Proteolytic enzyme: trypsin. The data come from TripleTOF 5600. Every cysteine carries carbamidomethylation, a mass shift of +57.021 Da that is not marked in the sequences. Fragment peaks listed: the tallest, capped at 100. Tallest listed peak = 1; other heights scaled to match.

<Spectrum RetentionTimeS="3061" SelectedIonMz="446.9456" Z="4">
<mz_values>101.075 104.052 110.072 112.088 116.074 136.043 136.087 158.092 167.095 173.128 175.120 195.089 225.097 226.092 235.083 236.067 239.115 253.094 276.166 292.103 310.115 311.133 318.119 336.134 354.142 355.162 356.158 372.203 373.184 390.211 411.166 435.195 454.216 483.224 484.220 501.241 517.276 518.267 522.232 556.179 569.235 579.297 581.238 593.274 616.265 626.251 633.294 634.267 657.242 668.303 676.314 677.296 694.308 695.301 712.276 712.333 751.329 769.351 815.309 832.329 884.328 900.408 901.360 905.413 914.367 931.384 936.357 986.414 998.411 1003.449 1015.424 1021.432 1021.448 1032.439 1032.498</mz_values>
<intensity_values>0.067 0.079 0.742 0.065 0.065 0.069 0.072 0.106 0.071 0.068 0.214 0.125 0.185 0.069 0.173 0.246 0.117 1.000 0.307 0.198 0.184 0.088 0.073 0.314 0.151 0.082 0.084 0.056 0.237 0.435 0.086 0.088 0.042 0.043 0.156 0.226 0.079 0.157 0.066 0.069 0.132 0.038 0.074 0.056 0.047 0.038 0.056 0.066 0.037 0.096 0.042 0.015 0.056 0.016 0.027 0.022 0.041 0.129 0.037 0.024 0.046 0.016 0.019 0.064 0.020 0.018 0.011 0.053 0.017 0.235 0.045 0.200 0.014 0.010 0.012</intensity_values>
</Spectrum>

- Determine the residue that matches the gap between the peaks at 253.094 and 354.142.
  Gap 101.048: threonine (T), residue mass 101.048.

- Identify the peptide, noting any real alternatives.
  DHTVSATHGDMDQNTR (confidence 0.99)

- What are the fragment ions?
    253.09 b2+
  110.07 immonium H
  390.21 y3+
  336.13 b3-H2O+
  276.17 y2+
  373.18 y3-NH3+
  501.24 y4-NH3+
  175.12 y1+
  1021.43 b10+
  225.10 a2+
  310.12 internal HGD
  235.08 b2-H2O+
  518.27 y4+
  354.14 b3+
  195.09 internal HG
  239.12 internal HT
  158.09 y1-NH3+
  435.20 b4-H2O+
  411.17 internal THGD
  104.05 immonium M
  522.23 b5-H2O+
  112.09 immonium R-NH3
  694.31 b7-H2O+
  593.27 b6-H2O+
  372.20 y3-H2O+
  633.29 y5+
  616.27 y5-NH3+
  712.33 b7+